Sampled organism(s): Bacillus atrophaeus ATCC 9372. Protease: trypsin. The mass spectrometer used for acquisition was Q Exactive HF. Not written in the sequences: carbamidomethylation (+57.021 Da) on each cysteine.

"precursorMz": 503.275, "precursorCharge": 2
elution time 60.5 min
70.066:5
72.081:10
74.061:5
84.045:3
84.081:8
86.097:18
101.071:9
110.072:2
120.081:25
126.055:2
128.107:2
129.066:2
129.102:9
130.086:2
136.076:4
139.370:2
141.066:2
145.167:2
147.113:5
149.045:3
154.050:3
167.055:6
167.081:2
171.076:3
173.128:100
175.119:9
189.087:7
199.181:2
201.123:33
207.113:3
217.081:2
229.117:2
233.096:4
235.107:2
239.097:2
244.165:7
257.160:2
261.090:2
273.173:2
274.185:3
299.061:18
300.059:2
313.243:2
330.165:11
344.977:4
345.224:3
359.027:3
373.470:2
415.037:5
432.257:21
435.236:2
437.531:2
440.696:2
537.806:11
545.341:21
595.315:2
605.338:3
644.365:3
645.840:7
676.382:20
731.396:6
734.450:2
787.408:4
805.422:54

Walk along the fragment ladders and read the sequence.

Precursor: m/z 503.275; charge: 2+; neutral mass: 1004.535 Da.

y ions read from the C-terminal end; the starting point is water plus a proton (19.018):
y1 175.119: +156.101 = R
y2 274.185: +99.066 = V
y3 345.224: +71.039 = A
y4 432.257: +87.033 = S
y5 545.341: +113.084 = L/I
y6 676.382: +131.041 = M
y7 805.422: +129.040 = E
MH+ - last y ion: 200.12 = a mass that would fit L/I + S, or T + V

b fragments, read from the N-terminus, starting with one proton (1.007):
b2 201.123: +200.116 = a mass that would fit L/I + S, or T + V
b3 330.165: +129.042 = E

Putting the steps together: [200.116 Da]EMLSAVR. This is not a full sequence. I and L are not distinguished.

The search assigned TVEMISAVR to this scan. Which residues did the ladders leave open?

200.116 = TV (calculated 200.116)
The whole peptide comes to 1004.532 Da, against 1004.535 measured.

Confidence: 0.99
Assigned peaks:
V immonium	72.081
a1	74.061
E-H2O immonium	84.045
L/I immonium	86.097
a2	173.128
y1	175.119
b2	201.123
int. VE	229.117
int. EM-CO	233.096
y2-NH3	257.160
int. EM	261.090
y5++	273.173
y2	274.185
b3	330.165
y3	345.224
y4	432.257
y5	545.341
y6	676.382
y7-H2O	787.408
y7	805.422